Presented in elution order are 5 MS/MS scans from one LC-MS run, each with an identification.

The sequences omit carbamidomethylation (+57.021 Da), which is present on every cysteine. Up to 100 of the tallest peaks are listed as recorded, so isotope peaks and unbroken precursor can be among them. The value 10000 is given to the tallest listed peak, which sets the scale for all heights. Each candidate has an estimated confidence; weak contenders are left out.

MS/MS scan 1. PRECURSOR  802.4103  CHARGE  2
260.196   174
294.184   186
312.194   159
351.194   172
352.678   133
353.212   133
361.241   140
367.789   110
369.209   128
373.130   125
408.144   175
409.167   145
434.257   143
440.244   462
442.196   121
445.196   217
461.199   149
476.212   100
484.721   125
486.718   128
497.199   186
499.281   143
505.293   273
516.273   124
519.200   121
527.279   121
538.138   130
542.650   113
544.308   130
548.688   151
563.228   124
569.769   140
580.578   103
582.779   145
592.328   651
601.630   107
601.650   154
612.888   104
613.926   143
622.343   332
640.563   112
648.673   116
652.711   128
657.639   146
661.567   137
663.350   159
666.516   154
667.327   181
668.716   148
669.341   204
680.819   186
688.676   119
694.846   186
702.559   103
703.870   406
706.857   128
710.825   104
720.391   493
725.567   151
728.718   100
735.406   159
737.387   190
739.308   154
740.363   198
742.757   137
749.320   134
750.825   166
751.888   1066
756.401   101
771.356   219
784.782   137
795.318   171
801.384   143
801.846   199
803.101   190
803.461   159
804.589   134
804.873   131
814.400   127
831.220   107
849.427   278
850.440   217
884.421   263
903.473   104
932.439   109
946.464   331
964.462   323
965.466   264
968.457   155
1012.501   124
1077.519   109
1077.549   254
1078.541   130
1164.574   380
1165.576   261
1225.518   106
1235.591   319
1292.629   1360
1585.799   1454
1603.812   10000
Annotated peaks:
* 260.20 = y2
* 294.18 = b3-H2O
* 312.19 = b3
* 361.24 = y3
* 369.21 = b4
* 440.24 = b5
* 505.29 = y5
* 527.28 = b6
* 582.78 = y11++
* 592.33 = y6
* 622.34 = b7-H2O
* 694.85 = y14-NH3++
* 720.39 = y7
* 737.39 = b8-H2O
* 751.89 = y15++
* 849.43 = y8
* 884.42 = b9
* 946.46 = y9-H2O
* 964.46 = y9
* 965.47 = y9 M+1
* 1012.50 = b10
* 1077.55 = y10
* 1164.57 = y11
* 1165.58 = y11 M+1
* 1235.59 = y12
* 1292.63 = y13
* 1603.81 = precursor
Assignment: TPLGASLDEQSGSTLK - 99%
Modifications: none
Elemental formula: C67H114N18O27
Error: -2.5 ppm
Matched intensity: 61%
Organism: Bos taurus

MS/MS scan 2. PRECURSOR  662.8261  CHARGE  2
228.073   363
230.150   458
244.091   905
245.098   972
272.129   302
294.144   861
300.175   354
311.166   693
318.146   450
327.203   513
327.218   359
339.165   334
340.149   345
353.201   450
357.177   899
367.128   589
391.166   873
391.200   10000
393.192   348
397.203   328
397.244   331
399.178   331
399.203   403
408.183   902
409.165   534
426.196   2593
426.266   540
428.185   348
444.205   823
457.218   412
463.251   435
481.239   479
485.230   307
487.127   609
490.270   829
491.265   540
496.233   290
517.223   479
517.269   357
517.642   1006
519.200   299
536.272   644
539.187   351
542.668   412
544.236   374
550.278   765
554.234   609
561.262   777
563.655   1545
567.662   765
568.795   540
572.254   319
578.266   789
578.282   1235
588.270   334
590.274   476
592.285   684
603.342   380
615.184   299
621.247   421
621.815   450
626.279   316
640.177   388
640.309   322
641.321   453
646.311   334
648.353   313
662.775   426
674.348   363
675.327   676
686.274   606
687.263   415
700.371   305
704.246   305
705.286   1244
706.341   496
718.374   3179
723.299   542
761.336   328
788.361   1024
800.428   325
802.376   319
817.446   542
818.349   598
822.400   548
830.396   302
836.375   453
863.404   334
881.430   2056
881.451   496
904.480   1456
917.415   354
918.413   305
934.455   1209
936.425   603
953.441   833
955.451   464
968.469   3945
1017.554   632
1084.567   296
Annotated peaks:
* 230.15 = y2-CH4SO
* 244.09 = b2
* 294.14 = y2
* 327.20 = y3-CH4SO
* 339.17 = b3-H2O
* 340.15 = b3-NH3
* 357.18 = b3
* 391.20 = y3
* 426.20 = b4-H2O
* 426.27 = y4-CH4SO
* 444.21 = b4
* 490.27 = y4
* 603.34 = y5
* 700.37 = y6-H2O
* 705.29 = b6-NH3
* 718.37 = y6
* 818.35 = b7-NH3
* 881.45 = y7
* 917.42 = b8-NH3
* 918.41 = b8-NH3 M+1
* 934.46 = b8
* 968.47 = y8
* 1017.55 = y9-CH4SO
Assignment: ENLSYDLVPM[Oxidation]K - 99%
Modifications: oxidation on M10
Elemental formula: C58H93N13O20S
Error: -0.3 ppm
Matched intensity: 43%
Organism: Bos taurus

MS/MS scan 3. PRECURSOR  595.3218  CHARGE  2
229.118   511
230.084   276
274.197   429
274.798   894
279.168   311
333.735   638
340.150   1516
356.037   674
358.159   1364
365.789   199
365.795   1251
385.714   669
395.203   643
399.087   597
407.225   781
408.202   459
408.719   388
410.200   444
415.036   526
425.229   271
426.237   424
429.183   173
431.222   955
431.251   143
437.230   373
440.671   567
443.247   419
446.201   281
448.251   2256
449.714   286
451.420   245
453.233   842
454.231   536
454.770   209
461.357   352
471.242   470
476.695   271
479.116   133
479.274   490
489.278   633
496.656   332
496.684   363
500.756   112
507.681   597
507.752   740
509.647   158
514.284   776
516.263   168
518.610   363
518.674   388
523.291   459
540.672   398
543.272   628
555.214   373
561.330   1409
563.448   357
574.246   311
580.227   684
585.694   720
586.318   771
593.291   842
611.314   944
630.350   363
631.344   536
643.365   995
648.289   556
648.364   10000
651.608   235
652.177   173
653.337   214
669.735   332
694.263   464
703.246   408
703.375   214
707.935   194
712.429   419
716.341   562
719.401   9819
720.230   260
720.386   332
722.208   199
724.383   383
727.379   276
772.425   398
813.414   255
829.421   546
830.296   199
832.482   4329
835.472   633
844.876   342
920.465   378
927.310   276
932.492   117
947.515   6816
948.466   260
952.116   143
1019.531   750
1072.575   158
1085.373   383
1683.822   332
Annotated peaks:
* 229.12 = internal-LD
* 340.15 = b3-H2O
* 358.16 = b3
* 431.22 = y4-NH3
* 443.25 = a4
* 448.25 = y4
* 453.23 = b4-H2O
* 471.24 = b4
* 561.33 = y5
* 586.32 = precursor-H2O++
* 630.35 = y6-H2O
* 631.34 = y6-NH3
* 648.36 = y6
* 719.40 = y7
* 724.38 = b7-H2O
* 829.42 = b8
* 832.48 = y8
* 947.52 = y9
Assignment: ELDLASLSSVR - 99%
Modifications: none
Elemental formula: C50H88N14O19
Error: -5.0 ppm
Matched intensity: 55%
Organism: Bos taurus

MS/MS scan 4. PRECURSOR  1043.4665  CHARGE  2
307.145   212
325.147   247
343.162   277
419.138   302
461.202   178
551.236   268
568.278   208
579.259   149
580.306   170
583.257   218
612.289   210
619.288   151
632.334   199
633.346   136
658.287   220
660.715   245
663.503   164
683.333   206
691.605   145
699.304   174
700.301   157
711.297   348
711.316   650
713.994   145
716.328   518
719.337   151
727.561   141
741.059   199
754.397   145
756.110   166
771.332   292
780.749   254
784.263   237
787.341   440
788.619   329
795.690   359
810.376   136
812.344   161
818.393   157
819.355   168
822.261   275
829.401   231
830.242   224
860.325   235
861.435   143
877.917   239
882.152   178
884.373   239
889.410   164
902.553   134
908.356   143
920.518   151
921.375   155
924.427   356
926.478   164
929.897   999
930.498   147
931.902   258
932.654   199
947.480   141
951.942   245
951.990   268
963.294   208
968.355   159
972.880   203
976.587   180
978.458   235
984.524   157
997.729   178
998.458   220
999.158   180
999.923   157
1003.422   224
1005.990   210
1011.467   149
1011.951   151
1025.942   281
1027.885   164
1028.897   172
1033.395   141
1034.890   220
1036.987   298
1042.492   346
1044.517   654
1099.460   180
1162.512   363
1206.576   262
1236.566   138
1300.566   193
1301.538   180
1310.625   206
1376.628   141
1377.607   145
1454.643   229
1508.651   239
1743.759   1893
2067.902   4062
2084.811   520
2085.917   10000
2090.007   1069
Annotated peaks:
* 307.15 = y2
* 325.15 = b3-H2O
* 343.16 = b3
* 583.26 = y4
* 699.30 = b6-NH3
* 700.30 = b6-NH3 M+1
* 711.32 = y5
* 716.33 = b6
* 810.38 = y6
* 884.37 = b8-H2O
* 924.43 = y7
* 929.90 = y15++
* 1011.47 = precursor-CH4SO++
* 1162.51 = b10
* 1743.76 = y14
Assignment: QVDPEFADM[Oxidation]INVQEFCK - 99%
Modifications: oxidation on M9
Elemental formula: C90H136N22O31S2
Error: +0.1 ppm
Matched intensity: 17%
Organism: Bos taurus

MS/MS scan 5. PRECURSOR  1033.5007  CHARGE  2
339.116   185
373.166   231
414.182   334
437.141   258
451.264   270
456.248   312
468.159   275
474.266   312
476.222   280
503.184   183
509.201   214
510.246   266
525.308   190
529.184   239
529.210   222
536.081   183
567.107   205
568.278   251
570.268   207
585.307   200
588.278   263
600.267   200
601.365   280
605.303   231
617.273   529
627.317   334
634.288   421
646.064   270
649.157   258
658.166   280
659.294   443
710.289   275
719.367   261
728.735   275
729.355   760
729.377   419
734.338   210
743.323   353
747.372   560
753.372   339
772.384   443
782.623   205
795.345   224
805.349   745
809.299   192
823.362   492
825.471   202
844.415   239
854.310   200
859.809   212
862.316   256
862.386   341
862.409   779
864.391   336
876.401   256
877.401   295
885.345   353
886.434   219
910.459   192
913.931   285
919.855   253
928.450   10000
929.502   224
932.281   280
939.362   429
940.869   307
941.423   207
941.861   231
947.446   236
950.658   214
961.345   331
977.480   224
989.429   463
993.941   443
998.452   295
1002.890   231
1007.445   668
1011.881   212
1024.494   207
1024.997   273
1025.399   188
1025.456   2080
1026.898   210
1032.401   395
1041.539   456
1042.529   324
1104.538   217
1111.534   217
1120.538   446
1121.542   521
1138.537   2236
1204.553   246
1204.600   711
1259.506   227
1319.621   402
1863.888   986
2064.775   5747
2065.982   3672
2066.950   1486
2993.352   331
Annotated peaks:
* 456.25 = y4-H2O
* 474.27 = y4
* 476.22 = b4
* 568.28 = internal-PPEMI
* 588.28 = y5-NH3
* 600.27 = internal-PEMIE
* 605.30 = y5
* 634.29 = b6
* 729.36 = b7-H2O
* 734.34 = y6
* 747.37 = b7
* 862.39 = b8
* 928.45 = y8
* 1007.45 = b9-H2O
* 1024.49 = precursor-H2O++
* 1025.00 = precursor-H2O++ M+1
* 1025.46 = b9
* 1041.54 = y9
* 1120.54 = b10-H2O
* 1121.54 = b10-H2O M+1
* 1138.54 = b10
* 1204.60 = y10
* 1319.62 = y11
* 1863.89 = y16
* 2065.98 = precursor
Assignment: TTLCGTLDYLPPEMIEGR - 99%
Modifications: only the fixed ones
Elemental formula: C89H144N22O30S2
Error: +0.4 ppm
Matched intensity: 49%
Organism: Bos taurus

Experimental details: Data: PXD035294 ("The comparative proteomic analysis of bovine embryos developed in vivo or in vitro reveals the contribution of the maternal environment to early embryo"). Sample source (organism): Bos taurus. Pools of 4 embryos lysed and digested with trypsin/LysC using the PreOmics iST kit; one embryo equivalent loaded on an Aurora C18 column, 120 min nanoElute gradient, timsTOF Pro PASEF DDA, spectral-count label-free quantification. Sample conditions: material: pool of 4 embryos; time: 8-12 cell stage. The sample was digested using trypsin. Instrument for these spectra: timsTOF.